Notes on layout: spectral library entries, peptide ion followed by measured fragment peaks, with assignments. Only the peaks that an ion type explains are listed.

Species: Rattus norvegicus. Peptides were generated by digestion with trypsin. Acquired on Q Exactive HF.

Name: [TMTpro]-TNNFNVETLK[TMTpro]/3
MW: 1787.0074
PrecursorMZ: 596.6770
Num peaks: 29
120.081 782 Imm-F
186.124 58 internal-NV-CO
201.123 24 internal-VE-CO
214.119 31 internal-NV
229.118 35 internal-VE
234.124 19 internal-NF-CO
262.119 69 internal-NF
305.214 104 cleaved tag
406.262 140 b_1
451.320 671 y_1
520.305 256 b_2
564.404 274 y_2
606.353 63 a_3
617.320 43 b_3-NH3
634.348 999 b_3
665.451 358 y_3
753.421 134 a_4
776.483 110 y_4-H2O
781.416 362 b_4
794.494 252 y_4
867.464 61 a_5
878.432 120 b_5-NH3
893.562 56 y_5
895.458 518 b_5
977.500 28 b_6-NH3
994.527 165 b_6
1007.605 20 y_6
1106.542 31 b_7-NH3
1123.567 19 b_7
Certainty: 0.99